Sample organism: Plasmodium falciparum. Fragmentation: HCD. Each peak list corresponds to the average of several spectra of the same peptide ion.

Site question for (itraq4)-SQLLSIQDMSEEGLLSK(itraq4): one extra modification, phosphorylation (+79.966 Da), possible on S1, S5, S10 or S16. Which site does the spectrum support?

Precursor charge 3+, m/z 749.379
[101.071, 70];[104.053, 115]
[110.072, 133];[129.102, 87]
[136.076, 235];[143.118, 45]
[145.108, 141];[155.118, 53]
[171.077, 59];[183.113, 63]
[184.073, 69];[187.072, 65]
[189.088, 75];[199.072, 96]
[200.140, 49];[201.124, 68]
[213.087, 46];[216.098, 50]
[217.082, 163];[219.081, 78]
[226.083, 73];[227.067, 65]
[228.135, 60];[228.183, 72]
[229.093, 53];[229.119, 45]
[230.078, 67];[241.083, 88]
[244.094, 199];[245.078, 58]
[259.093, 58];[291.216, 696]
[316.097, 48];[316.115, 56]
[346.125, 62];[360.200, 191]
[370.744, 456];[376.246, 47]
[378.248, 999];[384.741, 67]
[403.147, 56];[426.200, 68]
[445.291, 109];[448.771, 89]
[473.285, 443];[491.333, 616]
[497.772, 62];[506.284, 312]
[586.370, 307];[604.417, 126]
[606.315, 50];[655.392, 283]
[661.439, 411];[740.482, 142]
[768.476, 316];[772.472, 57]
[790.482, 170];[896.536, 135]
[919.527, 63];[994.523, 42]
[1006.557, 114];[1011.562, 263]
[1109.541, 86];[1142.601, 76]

The assignment to S5 agrees with b2 at 360.200, b3 at 473.285 and b4 at 586.370, while the assignment to S1 does not. Agreement with y8 at 1006.557 and b8 at 1109.541 is found for S5 but not for S10. The fragment evidence, y2 at 378.248, y3 at 491.333 and y5 at 661.439, agrees with S5 but not with S16. The site is S5, and the peptide is written (itraq4)-SQLLS(ph)IQDMSEEGLLSK(itraq4).

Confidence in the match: 0.99
What each peak is: 291.22 y1; 378.25 y2; 491.33 y3; 604.42 y4; 661.44 y5; 790.48 y6; 919.53 y7; 1006.56 y8; 360.20 b2; 473.29 b3; 586.37 b4; 1109.54 b8; 772.47 y6-H2O; 655.39 b5-H3PO4; 768.48 b6-H3PO4; 896.54 b7-H3PO4; 1011.56 b8-H3PO4; 1142.60 b9-H3PO4; 445.29 a3; 183.11 internal LS-H2O; 187.07 internal EG; 189.09 internal SE-CO; 199.07 internal SE-H2O; 201.12 internal LS; 216.10 internal QD-CO; 217.08 internal SE; 219.08 internal MS; 241.08 internal EE-H2O; 244.09 internal QD; 259.09 internal EE; 316.12 internal EEG; 346.13 internal SEE; 403.15 internal SEEG; 101.07 imm(Q); 104.05 imm(M); 145.11 whole tag